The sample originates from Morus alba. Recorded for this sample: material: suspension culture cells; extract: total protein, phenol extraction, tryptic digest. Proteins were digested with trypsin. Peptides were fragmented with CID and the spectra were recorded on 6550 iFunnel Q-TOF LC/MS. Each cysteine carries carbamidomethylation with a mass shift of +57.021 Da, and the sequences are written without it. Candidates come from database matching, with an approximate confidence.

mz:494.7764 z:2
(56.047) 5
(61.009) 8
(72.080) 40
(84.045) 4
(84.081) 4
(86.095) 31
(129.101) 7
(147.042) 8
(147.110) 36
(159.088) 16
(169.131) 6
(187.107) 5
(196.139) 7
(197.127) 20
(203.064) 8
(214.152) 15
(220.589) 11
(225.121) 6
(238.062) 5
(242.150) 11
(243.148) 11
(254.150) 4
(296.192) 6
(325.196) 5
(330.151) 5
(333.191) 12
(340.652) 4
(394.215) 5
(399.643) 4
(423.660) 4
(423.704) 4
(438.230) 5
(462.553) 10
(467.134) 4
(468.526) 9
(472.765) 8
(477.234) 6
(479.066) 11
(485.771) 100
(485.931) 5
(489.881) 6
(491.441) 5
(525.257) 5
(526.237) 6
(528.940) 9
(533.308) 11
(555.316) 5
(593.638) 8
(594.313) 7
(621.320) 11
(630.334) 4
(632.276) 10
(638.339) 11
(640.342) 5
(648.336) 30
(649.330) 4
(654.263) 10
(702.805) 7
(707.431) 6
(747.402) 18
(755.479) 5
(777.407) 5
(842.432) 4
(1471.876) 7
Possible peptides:
1. QLVDSLWK [secure]
Mass error: -0.7 ppm
Intensity explained: 54%
Precursor neutral mass: 987.538 Da
Residues whose order the peaks leave open: Q1-L2, S5-L6
Ion assignments: 485.771 (p-H2O++), 72.080 (imm(V)), 147.110 (y_1+), 86.095 (imm(L/I)), 648.336 (y_5+), 747.402 (y_6+), 214.152 (a_2+), 333.191 (y_2+), 533.308 (y_4+), 638.339 (b_6-H2O+), 242.150 (b_2+), 203.064 (int DS), 129.101 (y_1-H2O+), 225.121 (b_2-NH3+), 525.257 (b_5-H2O+), 438.230 (b_4-H2O+), 84.081 (imm(K-NH3)), 84.045 (imm(Q-NH3)), 842.432 (b_7+), 630.334 (y_5-H2O+)